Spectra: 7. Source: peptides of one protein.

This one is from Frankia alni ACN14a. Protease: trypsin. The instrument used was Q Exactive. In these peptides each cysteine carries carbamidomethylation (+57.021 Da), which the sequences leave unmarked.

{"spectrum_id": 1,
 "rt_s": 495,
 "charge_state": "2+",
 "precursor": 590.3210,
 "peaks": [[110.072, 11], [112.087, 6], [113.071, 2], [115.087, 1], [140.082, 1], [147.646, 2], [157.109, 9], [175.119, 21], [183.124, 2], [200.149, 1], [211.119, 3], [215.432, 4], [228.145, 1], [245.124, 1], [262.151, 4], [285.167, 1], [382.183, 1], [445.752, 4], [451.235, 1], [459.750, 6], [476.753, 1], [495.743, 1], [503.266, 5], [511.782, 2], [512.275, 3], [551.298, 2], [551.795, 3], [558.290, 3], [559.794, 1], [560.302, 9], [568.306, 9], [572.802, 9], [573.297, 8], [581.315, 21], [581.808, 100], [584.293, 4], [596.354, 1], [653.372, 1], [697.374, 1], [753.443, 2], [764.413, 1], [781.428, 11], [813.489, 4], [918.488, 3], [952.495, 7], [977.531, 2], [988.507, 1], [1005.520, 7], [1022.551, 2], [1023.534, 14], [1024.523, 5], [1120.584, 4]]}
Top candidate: RAGPTLGQHSR, secure, 99%
Peaks accounted for: 110.072 [imm(H)], 112.087 [imm(R-17)], 157.109 [y1-18], 175.119 [y1], 200.149 [a2], 211.119 [b2-17], 228.145 [b2], 245.124 [y2-17], 262.151 [y2], 285.167 [b3], 382.183 [y3-17], 451.235 [b9-17(2+)], 459.750 [b9(2+)], 476.753 [y9(2+)], 503.266 [b10(2+)], 512.275 [y10(2+)], 581.315 [prec-18(2+)], 581.808 [prec-17(2+)], 584.293 [y5], 596.354 [b6], 653.372 [b7], 697.374 [y6], 764.413 [b8-17], 781.428 [b8], 918.488 [b9], 952.495 [y9], 977.531 [a10], 988.507 [b10-17], 1005.520 [b10], 1023.534 [y10]

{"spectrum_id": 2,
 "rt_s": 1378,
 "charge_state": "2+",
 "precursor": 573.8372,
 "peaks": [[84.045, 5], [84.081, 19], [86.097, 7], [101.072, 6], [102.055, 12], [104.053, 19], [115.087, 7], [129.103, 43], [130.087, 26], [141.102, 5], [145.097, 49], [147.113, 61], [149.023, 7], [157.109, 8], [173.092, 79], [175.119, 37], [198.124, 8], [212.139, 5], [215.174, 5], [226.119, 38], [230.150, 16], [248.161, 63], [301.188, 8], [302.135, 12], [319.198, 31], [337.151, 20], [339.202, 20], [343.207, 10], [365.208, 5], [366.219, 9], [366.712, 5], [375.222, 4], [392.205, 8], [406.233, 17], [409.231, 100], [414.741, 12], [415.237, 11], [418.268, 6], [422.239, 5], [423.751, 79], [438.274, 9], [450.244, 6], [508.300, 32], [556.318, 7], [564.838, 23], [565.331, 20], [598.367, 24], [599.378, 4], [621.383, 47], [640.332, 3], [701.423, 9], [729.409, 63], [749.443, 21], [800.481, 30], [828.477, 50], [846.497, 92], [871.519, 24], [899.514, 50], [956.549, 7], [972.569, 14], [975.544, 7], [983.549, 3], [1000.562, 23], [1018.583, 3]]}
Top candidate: RIIASGMVATK, secure, 99%
Peaks accounted for: 84.081 [imm(K-17)], 86.097 [imm(L/I)], 104.053 [imm(M)], 129.103 [y1-18], 130.087 [y1-17], 147.113 [y1], 230.150 [y2-18], 248.161 [y2], 301.188 [y3-18], 319.198 [y3], 365.208 [b7(2+)], 406.233 [b8-17(2+)], 414.741 [b8(2+)], 418.268 [y4], 598.367 [b6], 729.409 [b7], 800.481 [a8], 828.477 [b8], 871.519 [a9], 899.514 [b9], 972.569 [a10], 1000.562 [b10]
Further peaks fit a co-eluting peptide: TAEPQLVPHR/2 at m/z 574.32, with 173.092 [b2], 175.119 [y1], 302.135 [b3], 409.231 [y3], 508.300 [y4], 621.383 [y5], 640.332 [b6], 749.443 [y6], 846.497 [y7], 975.544 [y8]

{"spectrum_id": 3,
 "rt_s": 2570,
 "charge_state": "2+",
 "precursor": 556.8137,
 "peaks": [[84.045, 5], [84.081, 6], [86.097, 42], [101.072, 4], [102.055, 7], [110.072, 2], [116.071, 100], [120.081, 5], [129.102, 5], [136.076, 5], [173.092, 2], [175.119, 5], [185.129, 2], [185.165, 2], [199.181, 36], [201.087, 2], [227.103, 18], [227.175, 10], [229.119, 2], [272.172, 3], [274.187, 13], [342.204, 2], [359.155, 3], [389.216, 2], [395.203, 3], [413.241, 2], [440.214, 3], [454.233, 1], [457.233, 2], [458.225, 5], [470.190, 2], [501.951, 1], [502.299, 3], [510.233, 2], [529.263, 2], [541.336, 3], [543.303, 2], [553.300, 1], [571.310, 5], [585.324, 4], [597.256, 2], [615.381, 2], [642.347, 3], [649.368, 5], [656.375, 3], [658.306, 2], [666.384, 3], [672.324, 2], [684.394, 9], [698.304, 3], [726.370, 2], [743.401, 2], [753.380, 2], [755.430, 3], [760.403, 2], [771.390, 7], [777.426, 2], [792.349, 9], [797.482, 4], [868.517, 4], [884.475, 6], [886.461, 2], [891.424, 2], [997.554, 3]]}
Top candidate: LLDDKVIAEP, secure, 99%
Peaks accounted for: 84.045 [imm(E-18)], 84.081 [imm(K-17)], 86.097 [imm(L/I)], 102.055 [imm(E)], 116.071 [y1], 173.092 [internal-AE-28], 185.129 [internal-IA], 199.181 [a2], 201.087 [internal-AE], 227.103 [y2-18], 227.175 [b2], 229.119 [internal-LD], 342.204 [b3], 359.155 [internal-DDK], 413.241 [internal-VIAE], 457.233 [b4], 458.225 [internal-DDKV], 585.324 [b5], 666.384 [b6-18], 684.394 [b6], 797.482 [b7], 868.517 [b8], 886.461 [y8], 997.554 [b9]
Further peaks fit a co-eluting peptide: YIRDEDVQFIDVR/3 at m/z 556.62, with 175.119 [y1], 274.187 [y2], 389.216 [y3], 502.299 [y4], 649.368 [y5], 777.426 [y6], 792.349 [b6], 891.424 [b7]

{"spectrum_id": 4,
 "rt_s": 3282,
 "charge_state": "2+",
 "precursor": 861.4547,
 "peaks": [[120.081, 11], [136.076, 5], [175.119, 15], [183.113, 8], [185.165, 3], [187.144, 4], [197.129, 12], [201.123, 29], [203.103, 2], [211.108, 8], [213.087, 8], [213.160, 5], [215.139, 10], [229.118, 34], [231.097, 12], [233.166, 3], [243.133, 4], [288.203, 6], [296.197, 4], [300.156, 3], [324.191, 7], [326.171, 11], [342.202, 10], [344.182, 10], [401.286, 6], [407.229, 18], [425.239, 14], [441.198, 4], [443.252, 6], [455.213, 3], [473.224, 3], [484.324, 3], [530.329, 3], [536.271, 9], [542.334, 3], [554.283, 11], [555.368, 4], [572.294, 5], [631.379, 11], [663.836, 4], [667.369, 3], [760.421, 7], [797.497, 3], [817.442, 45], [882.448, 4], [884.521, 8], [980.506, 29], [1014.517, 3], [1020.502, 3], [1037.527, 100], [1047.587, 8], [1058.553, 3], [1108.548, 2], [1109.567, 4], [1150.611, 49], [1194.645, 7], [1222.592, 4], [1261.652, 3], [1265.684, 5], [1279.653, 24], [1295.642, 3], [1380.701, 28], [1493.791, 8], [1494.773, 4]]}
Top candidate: EVLTELGYGETEILR, secure, 99%
Peaks accounted for: 136.076 [imm(Y)], 175.119 [y1], 185.165 [internal-VL-28], 187.144 [internal-LT-28], 197.129 [internal-LT-18], 201.123 [a2], 203.103 [internal-TE-28], 211.108 [b2-18], 213.087 [internal-TE-18], 213.160 [internal-VL], 215.139 [internal-LT], 229.118 [b2], 231.097 [internal-TE], 243.133 [internal-EL], 288.203 [y2], 300.156 [internal-ELG], 324.191 [b3-18], 326.171 [internal-LTE-18], 342.202 [b3], 344.182 [internal-LTE], 401.286 [y3], 425.239 [b4-18], 443.252 [b4], 473.224 [internal-ETEI], 530.329 [y4], 554.283 [b5-18], 572.294 [b5], 631.379 [y5], 667.369 [b6-18], 760.421 [y6], 817.442 [y7], 980.506 [y8], 1020.502 [y9-17], 1037.527 [y9], 1150.611 [y10], 1261.652 [y11-18], 1279.653 [y11], 1380.701 [y12], 1493.791 [y13]

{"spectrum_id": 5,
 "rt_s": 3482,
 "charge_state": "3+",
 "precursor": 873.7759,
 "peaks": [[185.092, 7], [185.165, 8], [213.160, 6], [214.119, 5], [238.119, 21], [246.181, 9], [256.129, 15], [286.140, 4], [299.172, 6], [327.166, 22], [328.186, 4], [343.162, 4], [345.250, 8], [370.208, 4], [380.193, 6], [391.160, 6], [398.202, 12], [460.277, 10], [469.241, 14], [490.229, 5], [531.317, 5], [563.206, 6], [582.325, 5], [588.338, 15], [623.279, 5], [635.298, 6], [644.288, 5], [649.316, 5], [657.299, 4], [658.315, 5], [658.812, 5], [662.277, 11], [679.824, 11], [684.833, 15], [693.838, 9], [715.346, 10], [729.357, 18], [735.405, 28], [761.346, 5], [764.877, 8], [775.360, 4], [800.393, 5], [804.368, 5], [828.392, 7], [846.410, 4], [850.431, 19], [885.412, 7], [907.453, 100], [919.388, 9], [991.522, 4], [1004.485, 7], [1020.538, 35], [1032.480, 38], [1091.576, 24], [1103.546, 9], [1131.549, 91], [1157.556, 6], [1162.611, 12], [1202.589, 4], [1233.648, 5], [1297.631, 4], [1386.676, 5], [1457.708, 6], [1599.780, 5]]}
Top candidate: VLDFSEHGFVPSAAAALGDFGADVVK, secure, 99%
Peaks accounted for: 185.092 [internal-PS], 185.165 [a2], 213.160 [b2], 214.119 [internal-AAA], 238.119 [internal-PSA-18], 246.181 [y2], 256.129 [internal-PSA], 286.140 [internal-LGD], 327.166 [internal-PSAA], 328.186 [b3], 343.162 [internal-GADV], 345.250 [y3], 391.160 [internal-DFGA], 398.202 [internal-PSAAA], 460.277 [y4], 469.241 [internal-PSAAAA], 531.317 [y5], 588.338 [y6], 649.316 [b12-18(2+)], 658.315 [b12(2+)], 658.812 [b12(2+) iso1], 684.833 [b13-18(2+)], 693.838 [b13(2+)], 729.357 [b14(2+)], 735.405 [y7], 764.877 [b15(2+)], 800.393 [b16(2+)], 828.392 [b7], 850.431 [y8], 885.412 [b8], 907.453 [y9], 1004.485 [a9], 1020.538 [y10], 1032.480 [b9], 1091.576 [y11], 1103.546 [a10], 1131.549 [b10], 1162.611 [y12], 1233.648 [y13], 1297.631 [b12-18], 1386.676 [b13], 1457.708 [b14], 1599.780 [b16]

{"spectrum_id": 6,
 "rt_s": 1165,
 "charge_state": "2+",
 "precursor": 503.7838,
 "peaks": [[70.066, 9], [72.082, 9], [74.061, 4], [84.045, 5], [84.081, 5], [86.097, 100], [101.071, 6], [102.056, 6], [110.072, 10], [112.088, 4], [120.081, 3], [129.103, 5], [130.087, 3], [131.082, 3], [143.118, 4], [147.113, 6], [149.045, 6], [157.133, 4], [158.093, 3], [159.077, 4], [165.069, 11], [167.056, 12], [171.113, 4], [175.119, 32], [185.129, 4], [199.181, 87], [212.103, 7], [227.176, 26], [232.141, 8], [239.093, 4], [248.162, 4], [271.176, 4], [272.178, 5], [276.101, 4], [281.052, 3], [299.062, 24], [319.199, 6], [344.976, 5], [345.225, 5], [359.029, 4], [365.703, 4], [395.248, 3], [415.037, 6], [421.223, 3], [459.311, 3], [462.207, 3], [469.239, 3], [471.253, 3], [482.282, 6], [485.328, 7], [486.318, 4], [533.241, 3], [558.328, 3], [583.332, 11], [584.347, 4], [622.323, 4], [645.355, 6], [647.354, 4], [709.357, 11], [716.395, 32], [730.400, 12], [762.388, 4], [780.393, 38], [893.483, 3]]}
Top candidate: IIASGM(+15.99)VATK, secure, 99%
Peaks accounted for: 72.082 [imm(V)], 74.061 [imm(T)], 84.081 [imm(K-17)], 86.097 [imm(L/I)], 129.103 [y1-18], 130.087 [y1-17], 131.082 [internal-AS-28], 143.118 [internal-VA-28], 147.113 [y1], 157.133 [internal-IA-28], 159.077 [internal-AS], 171.113 [internal-VA], 185.129 [internal-IA], 199.181 [a2], 227.176 [b2], 248.162 [y2], 319.199 [y3], 558.328 [y6-64], 622.323 [y6], 645.355 [y7-64], 709.357 [y7], 716.395 [y8-64], 762.388 [y8-18], 780.393 [y8], 893.483 [y9]

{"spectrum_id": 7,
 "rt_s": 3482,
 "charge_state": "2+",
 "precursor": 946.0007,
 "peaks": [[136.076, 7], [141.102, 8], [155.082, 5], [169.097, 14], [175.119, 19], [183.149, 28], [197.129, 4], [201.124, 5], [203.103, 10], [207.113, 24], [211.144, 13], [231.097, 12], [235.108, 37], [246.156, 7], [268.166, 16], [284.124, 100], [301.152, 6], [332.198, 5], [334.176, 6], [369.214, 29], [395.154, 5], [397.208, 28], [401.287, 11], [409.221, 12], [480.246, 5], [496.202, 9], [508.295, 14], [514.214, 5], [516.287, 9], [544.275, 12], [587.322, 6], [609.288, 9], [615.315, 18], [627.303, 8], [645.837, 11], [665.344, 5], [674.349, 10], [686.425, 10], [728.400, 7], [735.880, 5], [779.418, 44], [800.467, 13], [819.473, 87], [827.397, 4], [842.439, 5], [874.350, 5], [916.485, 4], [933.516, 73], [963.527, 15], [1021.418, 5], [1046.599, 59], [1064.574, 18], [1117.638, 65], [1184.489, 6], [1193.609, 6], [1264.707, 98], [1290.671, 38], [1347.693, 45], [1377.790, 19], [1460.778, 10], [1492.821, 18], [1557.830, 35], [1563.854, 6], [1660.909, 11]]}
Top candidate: TEPADIFALNPTIVYAR, secure, 99%
Peaks accounted for: 136.076 [imm(Y)], 141.102 [internal-PA-28], 169.097 [internal-PA], 175.119 [y1], 203.103 [a2], 207.113 [internal-YA-28], 231.097 [b2], 235.108 [internal-YA], 246.156 [y2], 284.124 [internal-PAD], 332.198 [internal-IFA], 334.176 [internal-VYA], 397.208 [internal-PADI], 409.221 [y3], 496.202 [b5-18], 514.214 [b5], 544.275 [internal-PADIF], 609.288 [b6-18], 615.315 [internal-PADIFA], 627.303 [b6], 819.473 [y7], 827.397 [b8-18], 916.485 [y8-17], 933.516 [y8], 1046.599 [y9], 1117.638 [y10], 1264.707 [y11], 1377.790 [y12], 1492.821 [y13], 1563.854 [y14], 1660.909 [y15]

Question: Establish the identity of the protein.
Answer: Formyl-CoA transferase (FRAAL0382, Q0RTP0).

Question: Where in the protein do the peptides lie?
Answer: VLDFSEHGFVPSAAAALGDFGADVVK (25-50), RIIASGMVATK (61-71), IIASGMVATK (62-71), TEPADIFALNPTIVYAR (125-141), RAGPTLGQHSR (380-390), EVLTELGYGETEILR (391-405), LLDDKVIAEP (406-415).

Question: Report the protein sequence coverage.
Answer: Of the 415 residues in the protein, the peptides cover 90, or 22%.